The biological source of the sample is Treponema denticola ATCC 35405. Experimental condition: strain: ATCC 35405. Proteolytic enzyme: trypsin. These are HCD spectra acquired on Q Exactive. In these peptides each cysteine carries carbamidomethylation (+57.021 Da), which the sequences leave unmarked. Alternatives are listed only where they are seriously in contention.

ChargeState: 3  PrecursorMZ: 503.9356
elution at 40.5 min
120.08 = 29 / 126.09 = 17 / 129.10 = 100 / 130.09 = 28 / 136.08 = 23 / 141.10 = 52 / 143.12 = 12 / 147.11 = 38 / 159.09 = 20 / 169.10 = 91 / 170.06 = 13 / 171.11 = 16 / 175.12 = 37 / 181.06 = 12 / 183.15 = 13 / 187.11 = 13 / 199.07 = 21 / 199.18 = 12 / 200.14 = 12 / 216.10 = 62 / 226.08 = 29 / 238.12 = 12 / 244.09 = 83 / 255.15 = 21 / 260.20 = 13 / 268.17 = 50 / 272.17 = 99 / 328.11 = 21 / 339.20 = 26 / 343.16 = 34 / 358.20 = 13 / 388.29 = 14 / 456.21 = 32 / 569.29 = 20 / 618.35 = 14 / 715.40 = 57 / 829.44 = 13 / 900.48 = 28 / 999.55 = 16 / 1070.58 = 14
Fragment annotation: 147.11 y1, 260.20 y2, 388.29 y3, 618.35 y5, 715.40 y6, 358.20 y6 2+, 829.44 y7, 900.48 y8, 999.55 y9, 1070.58 y10, 244.09 b2, 343.16 b3, 129.10 y1-H2O, 130.09 y1-NH3, 226.08 b2-H2O, 216.10 a2, 268.17 internal VPA, 328.11 internal PDD, 339.20 internal PAVA, 456.21 internal PDDK, 569.29 internal PDDKL
Best match: NEVPAVANPDDKLK, 99%
Modified residues: none; Mass error: +1.0 ppm; Backbone bonds with an ion: 11 of 13; Protein match: Protein RecA (recA, P62221); Order taken from the database: N1-E2